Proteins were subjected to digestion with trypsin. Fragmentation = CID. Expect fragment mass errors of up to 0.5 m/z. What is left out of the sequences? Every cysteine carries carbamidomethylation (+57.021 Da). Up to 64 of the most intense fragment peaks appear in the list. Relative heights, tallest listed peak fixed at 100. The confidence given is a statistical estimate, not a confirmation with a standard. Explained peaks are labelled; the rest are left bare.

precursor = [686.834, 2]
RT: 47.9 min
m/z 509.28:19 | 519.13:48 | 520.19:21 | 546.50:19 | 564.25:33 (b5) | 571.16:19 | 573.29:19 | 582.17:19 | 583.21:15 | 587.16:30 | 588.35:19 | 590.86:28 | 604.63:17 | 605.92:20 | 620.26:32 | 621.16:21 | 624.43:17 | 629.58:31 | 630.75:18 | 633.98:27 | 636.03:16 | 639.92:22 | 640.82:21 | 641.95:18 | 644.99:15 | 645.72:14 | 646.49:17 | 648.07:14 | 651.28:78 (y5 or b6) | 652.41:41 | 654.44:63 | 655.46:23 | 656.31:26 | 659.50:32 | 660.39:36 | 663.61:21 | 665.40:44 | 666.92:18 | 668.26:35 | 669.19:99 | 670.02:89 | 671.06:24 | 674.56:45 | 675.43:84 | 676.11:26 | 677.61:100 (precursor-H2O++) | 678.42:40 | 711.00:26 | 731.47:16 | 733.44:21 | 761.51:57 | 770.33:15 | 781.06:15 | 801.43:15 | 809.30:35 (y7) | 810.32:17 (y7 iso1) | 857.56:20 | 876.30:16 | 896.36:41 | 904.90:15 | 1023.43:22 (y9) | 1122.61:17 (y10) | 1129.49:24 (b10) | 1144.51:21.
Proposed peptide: SYVTLSAEYDPK
How sure: 0.90
Matched intensity: 17%; Bonds covered: 4 of 11; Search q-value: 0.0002; Precursor neutral mass: 1371.653 Da; Residues whose order the peaks leave open: S1-Y2, T4-L5, S6-D10, P11-K12